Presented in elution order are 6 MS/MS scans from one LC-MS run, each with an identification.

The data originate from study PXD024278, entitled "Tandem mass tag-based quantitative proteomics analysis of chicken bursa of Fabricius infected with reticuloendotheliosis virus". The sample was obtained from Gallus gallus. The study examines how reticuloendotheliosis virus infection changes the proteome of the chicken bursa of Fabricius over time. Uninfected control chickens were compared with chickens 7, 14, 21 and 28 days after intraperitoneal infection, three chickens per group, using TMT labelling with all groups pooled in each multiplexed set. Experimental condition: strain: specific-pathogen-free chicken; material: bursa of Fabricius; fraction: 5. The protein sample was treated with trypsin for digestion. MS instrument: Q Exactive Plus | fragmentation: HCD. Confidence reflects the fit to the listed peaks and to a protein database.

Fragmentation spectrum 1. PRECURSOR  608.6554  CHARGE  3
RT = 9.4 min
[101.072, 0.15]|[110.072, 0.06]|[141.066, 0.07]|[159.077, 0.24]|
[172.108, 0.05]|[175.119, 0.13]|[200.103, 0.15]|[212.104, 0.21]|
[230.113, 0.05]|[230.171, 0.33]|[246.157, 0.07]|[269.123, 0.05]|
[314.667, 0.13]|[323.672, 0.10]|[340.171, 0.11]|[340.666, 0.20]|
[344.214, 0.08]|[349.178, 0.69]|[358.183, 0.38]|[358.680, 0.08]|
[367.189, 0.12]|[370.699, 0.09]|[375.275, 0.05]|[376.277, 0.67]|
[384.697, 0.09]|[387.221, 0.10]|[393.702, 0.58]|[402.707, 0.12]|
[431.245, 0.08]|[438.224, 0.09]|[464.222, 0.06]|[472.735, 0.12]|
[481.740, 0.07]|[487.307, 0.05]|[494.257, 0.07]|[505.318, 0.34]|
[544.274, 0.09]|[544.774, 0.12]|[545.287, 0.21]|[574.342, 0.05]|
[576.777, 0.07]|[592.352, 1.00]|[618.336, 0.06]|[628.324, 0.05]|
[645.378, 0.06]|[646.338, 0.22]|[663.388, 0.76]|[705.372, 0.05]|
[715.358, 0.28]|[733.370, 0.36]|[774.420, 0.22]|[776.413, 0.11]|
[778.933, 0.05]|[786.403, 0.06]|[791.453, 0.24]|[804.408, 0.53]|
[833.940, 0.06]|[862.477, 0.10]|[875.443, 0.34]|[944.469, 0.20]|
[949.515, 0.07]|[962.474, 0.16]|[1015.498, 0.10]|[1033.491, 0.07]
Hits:
1. (tmt)-NSNTSAASAQASEK(tmt): 99%
Elemental formula: C68[13C]8H128N20[15N]2O29 | Mass error: +0.9 ppm | Source protein: MAX gene-associated protein (MGA, A0A8V0ZDP0) | Order not shown by the fragments: none
Annotated peaks: {"376.277": "y1", "505.318": "y2", "592.352": "y3", "663.388": "y4", "791.453": "y5", "862.477": "y6", "949.515": "y7", "494.257": "y13³⁺", "344.214": "b1", "431.245": "b2", "545.287": "b3", "646.338": "b4", "733.370": "b5", "804.408": "b6", "875.443": "b7", "962.474": "b8", "487.307": "y2-H2O", "574.342": "y3-H2O", "645.378": "y4-H2O", "774.420": "y5-NH3", "387.221": "y5-H2O²⁺", "628.324": "b4-H2O", "715.358": "b5-H2O", "786.403": "b6-H2O", "944.469": "b8-H2O", "1015.498": "b9-H2O", "705.372": "a5", "776.413": "a6", "141.066": "SA-H2O internal", "159.077": "SA internal", "172.108": "AQ-CO internal", "200.103": "AQ internal", "212.104": "SAA-H2O internal", "230.113": "SAA internal", "101.072": "imm. Q", "230.171": "whole tag"}

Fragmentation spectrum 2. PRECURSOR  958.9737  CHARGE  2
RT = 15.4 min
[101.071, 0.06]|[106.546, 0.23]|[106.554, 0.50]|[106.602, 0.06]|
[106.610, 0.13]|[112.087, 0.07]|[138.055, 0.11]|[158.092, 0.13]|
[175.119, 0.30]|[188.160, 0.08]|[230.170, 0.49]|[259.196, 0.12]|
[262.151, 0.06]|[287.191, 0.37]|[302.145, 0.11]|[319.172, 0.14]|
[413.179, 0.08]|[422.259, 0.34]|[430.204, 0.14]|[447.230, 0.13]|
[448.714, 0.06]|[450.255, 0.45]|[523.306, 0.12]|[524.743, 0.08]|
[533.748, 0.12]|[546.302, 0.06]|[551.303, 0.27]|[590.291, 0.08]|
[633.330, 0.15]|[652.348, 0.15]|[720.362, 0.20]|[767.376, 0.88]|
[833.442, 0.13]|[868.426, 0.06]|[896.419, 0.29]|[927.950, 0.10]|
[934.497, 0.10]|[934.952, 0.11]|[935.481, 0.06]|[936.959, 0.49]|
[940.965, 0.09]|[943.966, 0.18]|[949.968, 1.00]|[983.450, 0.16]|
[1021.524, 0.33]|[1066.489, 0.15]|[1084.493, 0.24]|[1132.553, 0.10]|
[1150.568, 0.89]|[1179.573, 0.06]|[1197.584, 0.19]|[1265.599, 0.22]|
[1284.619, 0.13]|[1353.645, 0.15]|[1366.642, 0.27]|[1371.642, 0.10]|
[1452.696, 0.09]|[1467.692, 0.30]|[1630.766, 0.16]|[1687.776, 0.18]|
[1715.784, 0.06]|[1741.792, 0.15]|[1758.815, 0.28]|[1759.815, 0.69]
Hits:
1. (tmt)-GYTTDESTLSSVQGSR: 99%
Elemental formula: C76[13C]4H130N21[15N]O32 | Mass error: +0.1 ppm | Order not shown by the fragments: none
Annotated peaks: {"175.119": "y1", "262.151": "y2", "319.172": "y3", "447.230": "y4", "546.302": "y5", "633.330": "y6", "720.362": "y7", "833.442": "y8", "934.497": "y9", "1021.524": "y10", "1150.568": "y11", "1265.599": "y12", "1366.642": "y13", "1467.692": "y14", "1630.766": "y15", "287.191": "b1", "450.255": "b2", "551.303": "b3", "652.348": "b4", "767.376": "b5", "896.419": "b6", "983.450": "b7", "1084.493": "b8", "1197.584": "b9", "1284.619": "b10", "1371.642": "b11", "158.092": "y1-NH3", "302.145": "y3-NH3", "430.204": "y4-NH3", "1132.553": "y11-H2O", "1066.489": "b8-H2O", "1179.573": "b9-H2O", "1353.645": "b11-H2O", "1452.696": "b12-H2O", "259.196": "a1", "422.259": "a2", "523.306": "a3", "868.426": "a6", "949.968": "precursor-H2O²⁺", "101.071": "imm. Q", "112.087": "imm. R-NH3", "230.170": "whole tag"}

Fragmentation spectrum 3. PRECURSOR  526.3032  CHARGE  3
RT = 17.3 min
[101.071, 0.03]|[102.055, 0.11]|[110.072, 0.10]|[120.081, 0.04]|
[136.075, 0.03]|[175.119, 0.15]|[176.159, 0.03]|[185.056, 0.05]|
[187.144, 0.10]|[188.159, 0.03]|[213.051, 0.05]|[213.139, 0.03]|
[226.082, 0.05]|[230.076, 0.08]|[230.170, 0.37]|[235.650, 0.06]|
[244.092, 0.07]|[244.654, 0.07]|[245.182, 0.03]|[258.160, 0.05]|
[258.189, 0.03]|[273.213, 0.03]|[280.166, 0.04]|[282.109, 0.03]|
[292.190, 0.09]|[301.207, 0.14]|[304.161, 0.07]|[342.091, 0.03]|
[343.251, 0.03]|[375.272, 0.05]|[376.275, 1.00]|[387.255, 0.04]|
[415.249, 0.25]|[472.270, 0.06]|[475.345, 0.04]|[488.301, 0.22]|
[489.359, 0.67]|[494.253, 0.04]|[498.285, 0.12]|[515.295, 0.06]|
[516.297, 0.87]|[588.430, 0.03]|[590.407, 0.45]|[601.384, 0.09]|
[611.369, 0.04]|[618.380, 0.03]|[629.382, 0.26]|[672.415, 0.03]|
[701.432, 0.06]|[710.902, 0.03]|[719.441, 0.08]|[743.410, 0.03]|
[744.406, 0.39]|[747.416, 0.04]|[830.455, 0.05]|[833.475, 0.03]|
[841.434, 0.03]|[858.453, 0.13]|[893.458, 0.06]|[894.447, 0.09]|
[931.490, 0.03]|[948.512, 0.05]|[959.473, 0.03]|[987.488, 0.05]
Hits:
1. (tmt)-ANTIDNETLK(tmt): 99%
Elemental formula: C62[13C]8H119N15[15N]2O23 | Mass error: +0.2 ppm | Order not shown by the fragments: none
Annotated peaks: {"376.275": "y1", "489.359": "y2", "245.182": "y2²⁺", "590.407": "y3", "948.512": "y6", "301.207": "b1", "415.249": "b2", "516.297": "b3", "629.382": "b4", "744.406": "b5", "858.453": "b6", "987.488": "b7", "701.432": "y4-H2O", "931.490": "y6-NH3", "498.285": "b3-H2O", "611.369": "b4-H2O", "273.213": "a1", "387.255": "a2", "488.301": "a3", "601.384": "a4", "830.455": "a6", "226.082": "NE-H2O internal", "230.076": "DN internal", "244.092": "NE internal", "102.055": "imm. E", "230.170": "whole tag"}

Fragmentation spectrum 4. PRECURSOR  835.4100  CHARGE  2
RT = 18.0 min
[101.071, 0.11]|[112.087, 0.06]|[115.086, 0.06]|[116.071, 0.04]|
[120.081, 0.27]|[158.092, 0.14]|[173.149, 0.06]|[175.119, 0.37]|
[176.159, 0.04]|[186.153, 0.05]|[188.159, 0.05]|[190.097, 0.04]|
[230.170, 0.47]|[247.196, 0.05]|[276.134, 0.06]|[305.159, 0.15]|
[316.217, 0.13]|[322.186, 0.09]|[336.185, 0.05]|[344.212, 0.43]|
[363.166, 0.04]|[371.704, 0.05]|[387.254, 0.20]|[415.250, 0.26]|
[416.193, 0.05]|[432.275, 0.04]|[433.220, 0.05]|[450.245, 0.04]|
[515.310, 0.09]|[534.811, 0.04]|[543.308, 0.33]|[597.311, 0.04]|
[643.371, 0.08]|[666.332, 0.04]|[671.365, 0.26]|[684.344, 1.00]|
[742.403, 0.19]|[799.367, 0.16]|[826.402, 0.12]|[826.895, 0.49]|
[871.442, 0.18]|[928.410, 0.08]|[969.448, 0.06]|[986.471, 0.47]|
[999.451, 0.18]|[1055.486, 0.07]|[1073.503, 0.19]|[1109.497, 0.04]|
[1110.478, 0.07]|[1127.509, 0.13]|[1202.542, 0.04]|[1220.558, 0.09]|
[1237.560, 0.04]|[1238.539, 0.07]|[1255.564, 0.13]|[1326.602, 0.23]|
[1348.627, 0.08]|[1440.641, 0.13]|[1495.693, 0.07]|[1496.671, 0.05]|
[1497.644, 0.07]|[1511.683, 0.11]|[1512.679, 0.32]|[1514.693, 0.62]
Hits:
1. (tmt)-NAQQAEDSFQFR: 99%
Elemental formula: C69[13C]4H109N20[15N]O24 | Mass error: -0.3 ppm | Source protein: Chondroitin sulfate proteoglycan 4 (CSPG4, A0A8V0ZIB9) | Order not shown by the fragments: none
Annotated peaks: {"175.119": "y1", "322.186": "y2", "450.245": "y3", "597.311": "y4", "684.344": "y5", "799.367": "y6", "928.410": "y7", "999.451": "y8", "1127.509": "y9", "1255.564": "y10", "1326.602": "y11", "344.212": "b1", "415.250": "b2", "543.308": "b3", "671.365": "b4", "742.403": "b5", "871.442": "b6", "986.471": "b7", "1073.503": "b8", "1348.627": "b10", "1495.693": "b11", "158.092": "y1-NH3", "305.159": "y2-NH3", "433.220": "y3-NH3", "666.332": "y5-H2O", "1109.497": "y9-H2O", "1110.478": "y9-NH3", "1237.560": "y10-H2O", "1238.539": "y10-NH3", "969.448": "b7-NH3", "1055.486": "b8-H2O", "316.217": "a1", "387.254": "a2", "515.310": "a3", "643.371": "a4", "826.402": "precursor-H2O²⁺", "826.895": "precursor-NH3²⁺", "276.134": "FQ internal", "363.166": "SFQ internal", "101.071": "imm. Q", "112.087": "imm. R-NH3", "120.081": "imm. F", "230.170": "whole tag"}

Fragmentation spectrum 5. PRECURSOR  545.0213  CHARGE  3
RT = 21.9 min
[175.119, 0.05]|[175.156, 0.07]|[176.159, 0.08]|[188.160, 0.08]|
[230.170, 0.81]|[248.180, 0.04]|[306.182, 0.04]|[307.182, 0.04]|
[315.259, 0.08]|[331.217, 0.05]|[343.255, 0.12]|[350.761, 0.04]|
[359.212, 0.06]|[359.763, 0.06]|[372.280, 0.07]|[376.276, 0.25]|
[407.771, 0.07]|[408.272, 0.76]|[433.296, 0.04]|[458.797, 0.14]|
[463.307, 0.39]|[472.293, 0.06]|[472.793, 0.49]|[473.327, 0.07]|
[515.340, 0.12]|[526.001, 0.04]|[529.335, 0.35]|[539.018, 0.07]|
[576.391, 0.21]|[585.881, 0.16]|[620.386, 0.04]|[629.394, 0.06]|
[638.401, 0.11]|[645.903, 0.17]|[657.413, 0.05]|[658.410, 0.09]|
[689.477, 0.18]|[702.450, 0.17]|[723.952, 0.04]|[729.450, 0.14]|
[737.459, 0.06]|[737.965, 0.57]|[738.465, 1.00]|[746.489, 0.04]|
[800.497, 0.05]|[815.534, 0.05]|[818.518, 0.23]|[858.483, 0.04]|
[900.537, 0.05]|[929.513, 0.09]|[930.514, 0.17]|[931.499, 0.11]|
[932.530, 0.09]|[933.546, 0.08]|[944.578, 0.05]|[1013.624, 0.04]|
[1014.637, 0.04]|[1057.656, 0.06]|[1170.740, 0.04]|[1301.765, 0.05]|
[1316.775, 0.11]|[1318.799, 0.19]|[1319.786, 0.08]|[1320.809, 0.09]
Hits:
1. (tmt)-LK(tmt)DELISK(tmt): 99%
Elemental formula: C66[13C]12H136N13[15N]3O20 | Mass error: -0.6 ppm | Source protein: N(6)-adenosine-methyltransferase non-catalytic subunit METTL14 (METTL14, Q5ZK35) | Order not shown by the fragments: none
Annotated peaks: {"376.276": "y1", "463.307": "y2", "576.391": "y3", "689.477": "y4", "818.518": "y5", "933.546": "y6", "645.903": "y7²⁺", "343.255": "b1", "350.761": "b2²⁺", "815.534": "b3", "408.272": "b3²⁺", "944.578": "b4", "472.793": "b4²⁺", "1057.656": "b5", "529.335": "b5²⁺", "1170.740": "b6", "585.881": "b6²⁺", "629.394": "b7²⁺", "800.497": "y5-H2O", "620.386": "b7-H2O²⁺", "315.259": "a1", "539.018": "precursor-H2O³⁺", "230.170": "whole tag"}

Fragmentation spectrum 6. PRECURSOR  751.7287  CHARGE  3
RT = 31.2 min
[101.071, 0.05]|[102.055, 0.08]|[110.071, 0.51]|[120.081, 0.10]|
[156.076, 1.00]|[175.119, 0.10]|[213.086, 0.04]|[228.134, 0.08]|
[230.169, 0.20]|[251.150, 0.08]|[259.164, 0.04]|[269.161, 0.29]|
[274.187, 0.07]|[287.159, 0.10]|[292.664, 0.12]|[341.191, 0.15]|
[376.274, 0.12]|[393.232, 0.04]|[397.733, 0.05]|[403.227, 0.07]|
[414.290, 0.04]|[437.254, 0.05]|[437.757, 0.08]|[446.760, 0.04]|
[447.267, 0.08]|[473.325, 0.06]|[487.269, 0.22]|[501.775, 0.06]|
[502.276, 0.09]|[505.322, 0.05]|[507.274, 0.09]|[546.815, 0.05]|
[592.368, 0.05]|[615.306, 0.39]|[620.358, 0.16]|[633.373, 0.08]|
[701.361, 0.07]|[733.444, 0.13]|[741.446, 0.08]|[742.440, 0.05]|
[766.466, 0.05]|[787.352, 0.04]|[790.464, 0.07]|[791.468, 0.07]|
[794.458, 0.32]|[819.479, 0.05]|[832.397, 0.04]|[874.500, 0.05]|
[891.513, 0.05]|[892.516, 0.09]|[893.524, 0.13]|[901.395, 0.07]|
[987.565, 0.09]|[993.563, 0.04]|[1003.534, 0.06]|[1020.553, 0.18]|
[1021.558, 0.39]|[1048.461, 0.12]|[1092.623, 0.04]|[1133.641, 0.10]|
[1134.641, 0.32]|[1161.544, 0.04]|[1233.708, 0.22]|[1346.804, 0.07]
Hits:
1. (tmt)-EQPPLVQAIFNGDPDEVR: 99%
Elemental formula: C97[13C]4H158N25[15N]O32 | Mass error: +0.1 ppm | Source protein: Ankyrin repeat domain 28 (ANKRD28, A0A3Q2U8S7) | Order not shown by the fragments: E1-Q2, P3-L5, Q7-A8, G12-D13, P14-D15
Annotated peaks: {"175.119": "y1", "274.187": "y2", "403.227": "y3", "615.306": "y5", "787.352": "y7", "901.395": "y8", "1048.461": "y9", "1161.544": "y10", "487.269": "b2", "794.458": "b5", "893.524": "b6", "1092.623": "b8", "766.466": "a5", "101.071": "imm. Q", "102.055": "imm. E", "120.081": "imm. F", "230.169": "whole tag"}